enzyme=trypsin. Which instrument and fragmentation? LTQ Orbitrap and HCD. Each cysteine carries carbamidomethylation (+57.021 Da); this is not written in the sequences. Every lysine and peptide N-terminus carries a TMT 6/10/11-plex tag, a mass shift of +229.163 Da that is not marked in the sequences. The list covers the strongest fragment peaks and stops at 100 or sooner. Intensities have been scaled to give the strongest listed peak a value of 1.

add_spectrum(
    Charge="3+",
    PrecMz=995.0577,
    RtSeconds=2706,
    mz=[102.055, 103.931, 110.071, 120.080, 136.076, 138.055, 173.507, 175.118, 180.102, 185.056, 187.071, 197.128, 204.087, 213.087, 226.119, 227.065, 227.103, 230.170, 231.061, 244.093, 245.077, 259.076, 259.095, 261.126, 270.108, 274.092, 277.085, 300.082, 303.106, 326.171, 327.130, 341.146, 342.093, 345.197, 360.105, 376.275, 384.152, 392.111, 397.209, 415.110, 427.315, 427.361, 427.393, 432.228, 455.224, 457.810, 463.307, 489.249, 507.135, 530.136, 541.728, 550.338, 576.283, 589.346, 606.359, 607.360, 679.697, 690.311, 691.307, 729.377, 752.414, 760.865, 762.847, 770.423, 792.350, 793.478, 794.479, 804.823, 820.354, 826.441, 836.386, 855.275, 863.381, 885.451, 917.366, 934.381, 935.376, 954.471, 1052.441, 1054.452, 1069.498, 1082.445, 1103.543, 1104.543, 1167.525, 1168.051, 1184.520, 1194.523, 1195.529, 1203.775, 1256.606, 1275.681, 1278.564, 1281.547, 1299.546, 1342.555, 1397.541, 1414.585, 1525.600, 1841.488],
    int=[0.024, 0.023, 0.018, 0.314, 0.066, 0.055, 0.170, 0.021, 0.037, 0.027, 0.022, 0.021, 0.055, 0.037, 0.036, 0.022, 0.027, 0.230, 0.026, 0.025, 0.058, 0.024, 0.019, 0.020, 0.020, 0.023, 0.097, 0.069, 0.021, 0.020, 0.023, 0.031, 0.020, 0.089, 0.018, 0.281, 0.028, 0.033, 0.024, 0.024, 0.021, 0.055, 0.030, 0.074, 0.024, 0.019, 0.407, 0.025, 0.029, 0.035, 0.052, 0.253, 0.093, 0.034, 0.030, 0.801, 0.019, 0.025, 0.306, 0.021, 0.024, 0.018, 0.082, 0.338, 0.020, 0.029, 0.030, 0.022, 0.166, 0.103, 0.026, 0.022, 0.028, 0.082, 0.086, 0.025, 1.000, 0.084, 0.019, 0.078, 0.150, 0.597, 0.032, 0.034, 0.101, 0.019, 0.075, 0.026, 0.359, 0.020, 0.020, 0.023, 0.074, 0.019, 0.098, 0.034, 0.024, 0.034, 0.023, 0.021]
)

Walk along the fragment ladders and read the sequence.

The precursor at m/z 995.0577 with charge 3+ has a neutral mass of 2982.151 Da.

y ladder from the C-terminus, baseline water + proton = 19.018:
y1 376.275: +357.257 = K(+229.16)
y2 463.307: +87.032 = S
y3 550.338: +87.031 = S
y4 607.360: +57.022 = G
y5 770.423: +163.063 = Y
y6 885.451: +115.028 = D
y7 1052.441: +166.990 = S(+79.97)
Subtracting the last y ion from MH+: 1930.72 = an unresolved gap

b series read N-terminus first; origin at a proton (1.007):
b1 345.197: +344.190 = D with the terminal +229.16
b2 432.228: +87.031 = S
b3 489.249: +57.021 = G
b4 576.283: +87.034 = S
b5 691.307: +115.024 = D
b6 820.354: +129.047 = E
b7 935.376: +115.022 = D
b8 1082.445: +147.069 = F
b9 1195.529: +113.084 = L/I
b10 1342.555: +147.026 = M(+15.99)

Given the precursor mass, the b ion at 1342.555 and the y ion at 1052.441 break bonds that are 589.17 apart: an unresolved gap

So far the sequence reads DSGSDEDFLM[Oxidation]{589.17}S[Phospho]DYGSSK, with masses in place of the unread parts. Read L as L or I.

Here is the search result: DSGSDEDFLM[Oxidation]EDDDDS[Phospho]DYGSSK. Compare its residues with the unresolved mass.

589.17: EDDDD, 589.150 by calculation
Total: 2982.153 Da calculated, 2982.151 Da from the precursor.

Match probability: 99%
Identified fragments: [(376.275, "y1+"), (463.307, "y2+"), (550.338, "y3+"), (607.360, "y4+"), (770.423, "y5+"), (885.451, "y6+"), (1052.441, "y7+"), (345.197, "b1+"), (432.228, "b2+"), (489.249, "b3+"), (576.283, "b4+"), (691.307, "b5+"), (820.354, "b6+"), (935.376, "b7+"), (1082.445, "b8+"), (1195.529, "b9+"), (1342.555, "b10+"), (589.346, "y4-H2O+"), (752.414, "y5-H2O+"), (954.471, "y7-H3PO4+"), (1069.498, "y8-H3PO4+"), (1184.520, "y9-H3PO4+"), (1299.546, "y10-H3PO4+"), (1414.585, "y11-H3PO4+"), (917.366, "b7-H2O+"), (1278.564, "b10-CH4SO+"), (792.350, "a6+"), (1054.452, "a8+"), (227.065, "int. DE-H2O"), (231.061, "int. DD"), (245.077, "int. DE"), (259.076, "int. M[Oxidation]E-H2O"), (261.126, "int. LM[Oxidation]"), (277.085, "int. M[Oxidation]E"), (342.093, "int. DED-H2O"), (360.105, "int. DED"), (392.111, "int. M[Oxidation]ED"), (507.135, "int. M[Oxidation]EDD"), (102.055, "imm(E)"), (120.080, "imm(F)"), (136.076, "imm(Y)"), (230.170, "cleaved tag")]